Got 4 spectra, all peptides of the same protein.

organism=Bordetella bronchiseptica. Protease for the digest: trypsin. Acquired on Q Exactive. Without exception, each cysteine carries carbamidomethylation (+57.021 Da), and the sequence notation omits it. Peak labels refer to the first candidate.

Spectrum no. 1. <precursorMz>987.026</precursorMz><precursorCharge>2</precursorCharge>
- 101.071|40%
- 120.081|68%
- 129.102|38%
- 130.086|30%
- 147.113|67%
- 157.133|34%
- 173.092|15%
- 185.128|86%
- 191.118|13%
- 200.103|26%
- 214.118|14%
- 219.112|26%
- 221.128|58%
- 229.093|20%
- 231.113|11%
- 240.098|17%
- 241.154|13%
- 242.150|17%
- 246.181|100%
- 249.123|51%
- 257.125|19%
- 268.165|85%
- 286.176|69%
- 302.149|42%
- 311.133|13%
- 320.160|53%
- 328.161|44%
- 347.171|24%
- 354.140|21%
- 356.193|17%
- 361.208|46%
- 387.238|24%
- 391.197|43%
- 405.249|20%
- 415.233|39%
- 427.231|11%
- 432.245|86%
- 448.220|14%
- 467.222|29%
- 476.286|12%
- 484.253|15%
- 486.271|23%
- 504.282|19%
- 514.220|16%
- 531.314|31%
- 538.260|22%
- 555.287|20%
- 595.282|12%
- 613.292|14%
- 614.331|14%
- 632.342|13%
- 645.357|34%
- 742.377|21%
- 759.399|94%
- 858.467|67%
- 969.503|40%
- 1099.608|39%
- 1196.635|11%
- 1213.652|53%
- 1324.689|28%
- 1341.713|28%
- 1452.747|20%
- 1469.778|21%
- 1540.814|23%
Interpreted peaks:
147.113 → y1 +K
246.181 → y2 +V
361.208 → y3 +D
432.245 → y4 +A
531.314 → y5 +V
645.357 → y6 +N
759.399 → y7 +N
858.467 → y8 +V
1099.608 → y10 +LQ
1213.652 → y11 +N
1341.713 → y12 +Q
1469.778 → y13 +Q
1540.814 → y14 +A
185.128 → b2 +LA
286.176 → b3 +T
504.282 → b5 +FA
632.342 → b6 +Q
129.102 → y1-H2O
130.086 → y1-NH3
1324.689 → y12-NH3
1452.747 → y13-NH3
268.165 → b3-H2O
415.233 → b4-H2O
486.271 → b5-H2O
614.331 → b6-H2O
1196.635 → b11-H2O
157.133 → a2
476.286 → a5
173.092 → internal AT
191.118 → internal FA-CO
200.103 → internal AQ
214.118 → internal VN
219.112 → internal FA
221.128 → internal TF-CO
229.093 → internal NN
231.113 → internal TF-H2O
242.150 → internal LQ
249.123 → internal TF
257.125 → internal QQ
302.149 → internal ATF-H2O
320.160 → internal ATF
328.161 → internal AQQ
347.171 → internal FAQ
356.193 → internal QNL
391.197 → internal ATFA
427.231 → internal VNNV
448.220 → internal TFAQ
484.253 → internal QQNL
101.071 → imm Q
120.081 → imm F
Rank 1: LATFAQQNLQVNNVADVK
Probability correct: 99%

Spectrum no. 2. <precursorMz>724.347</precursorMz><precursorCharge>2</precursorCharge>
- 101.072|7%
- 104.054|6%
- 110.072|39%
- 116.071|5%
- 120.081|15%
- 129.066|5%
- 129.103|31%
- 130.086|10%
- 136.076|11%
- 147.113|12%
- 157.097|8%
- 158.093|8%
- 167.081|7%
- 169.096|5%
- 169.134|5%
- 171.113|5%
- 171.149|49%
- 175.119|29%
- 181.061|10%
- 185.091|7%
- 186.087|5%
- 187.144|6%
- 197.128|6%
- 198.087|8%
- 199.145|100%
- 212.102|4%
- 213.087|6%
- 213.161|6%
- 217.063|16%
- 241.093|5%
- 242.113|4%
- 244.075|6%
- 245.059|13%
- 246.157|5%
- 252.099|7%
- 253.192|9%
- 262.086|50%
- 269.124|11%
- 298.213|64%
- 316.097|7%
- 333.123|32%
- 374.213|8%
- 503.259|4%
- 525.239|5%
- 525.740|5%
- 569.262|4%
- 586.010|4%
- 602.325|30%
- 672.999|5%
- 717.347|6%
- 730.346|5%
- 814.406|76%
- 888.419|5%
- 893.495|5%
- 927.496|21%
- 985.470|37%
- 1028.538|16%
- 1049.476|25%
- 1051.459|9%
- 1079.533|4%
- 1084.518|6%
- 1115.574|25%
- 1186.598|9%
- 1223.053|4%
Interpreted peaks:
175.119 → y1 +R
246.157 → y2 +A
374.213 → y3 +Q
503.259 → y4 +E
602.325 → y5 +V
717.347 → y6 +D
814.406 → y7 +P
927.496 → y8 +L
1028.538 → y9 +T
1115.574 → y10 +S
1186.598 → y11 +A
262.086 → b2 +M[+15.9949]N
333.123 → b3 +A
158.093 → y1-NH3
198.087 → b2-CH4SO
244.075 → b2-H2O
245.059 → b2-NH3
269.124 → b3-CH4SO
316.097 → b3-NH3
101.072 → imm Q
104.054 → imm M
Rank 1: M[+15.9949]NASTLPDVEQAR
Probability correct: 99%

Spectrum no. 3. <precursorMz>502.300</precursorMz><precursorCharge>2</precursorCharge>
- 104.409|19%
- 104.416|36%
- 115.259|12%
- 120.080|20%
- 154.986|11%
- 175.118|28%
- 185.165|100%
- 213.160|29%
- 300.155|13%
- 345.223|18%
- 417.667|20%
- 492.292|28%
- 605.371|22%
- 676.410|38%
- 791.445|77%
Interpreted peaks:
175.118 → y1 +R
345.223 → y3 +AV
492.292 → y4 +F
605.371 → y5 +L
676.410 → y6 +A
791.445 → y7 +D
213.160 → b2 +VL
185.165 → a2
300.155 → internal LDA
120.080 → imm F
Rank 1: VLDALFAVR
Probability correct: 99%

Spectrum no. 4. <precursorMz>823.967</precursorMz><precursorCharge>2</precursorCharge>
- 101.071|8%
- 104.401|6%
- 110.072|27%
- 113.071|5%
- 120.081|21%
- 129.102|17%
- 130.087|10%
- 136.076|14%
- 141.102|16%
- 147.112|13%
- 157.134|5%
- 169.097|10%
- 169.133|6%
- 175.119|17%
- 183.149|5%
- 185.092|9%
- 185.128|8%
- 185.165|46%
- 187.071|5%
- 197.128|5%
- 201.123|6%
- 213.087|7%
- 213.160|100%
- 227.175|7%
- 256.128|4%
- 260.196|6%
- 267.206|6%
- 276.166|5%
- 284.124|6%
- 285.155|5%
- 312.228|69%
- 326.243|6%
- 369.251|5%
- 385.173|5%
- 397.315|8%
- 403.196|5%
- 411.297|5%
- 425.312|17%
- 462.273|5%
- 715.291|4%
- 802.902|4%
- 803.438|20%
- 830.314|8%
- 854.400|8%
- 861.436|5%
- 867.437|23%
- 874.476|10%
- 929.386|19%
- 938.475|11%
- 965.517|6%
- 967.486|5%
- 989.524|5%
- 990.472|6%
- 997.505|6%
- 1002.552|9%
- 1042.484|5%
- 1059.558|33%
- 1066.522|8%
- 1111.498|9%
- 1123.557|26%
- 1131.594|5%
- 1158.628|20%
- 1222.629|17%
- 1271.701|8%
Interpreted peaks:
175.119 → y1 +R
867.437 → y7
938.475 → y8 +A
1123.557 → y10 +GQ
1222.629 → y11 +V
213.160 → b2 +LV
312.228 → b3 +V
425.312 → b4 +I
803.438 → y7-CH4SO
874.476 → y8-CH4SO
1059.558 → y10-CH4SO
1158.628 → y11-CH4SO
1271.701 → y12-CH4SO
185.165 → a2
397.315 → a4
141.102 → internal AP-CO
169.097 → internal AP
285.155 → internal VGQ
369.251 → internal VIVG
411.297 → internal VVIV
101.071 → imm Q
136.076 → imm Y
Rank 1: LVVIVGQAPIM[+15.9949]TAYR
Probability correct: 99%

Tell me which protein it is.
Protein-L-isoaspartate O-methyltransferase (L490_4284, A0ABR4RJD0).

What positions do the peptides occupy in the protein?
MNASTLPDVEQAR (1-13), VLDALFAVR (31-39), LATFAQQNLQVNNVADVK (122-139), LVVIVGQAPIMTAYR (180-194).

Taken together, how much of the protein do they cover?
55 of 226 residues, which is 24%.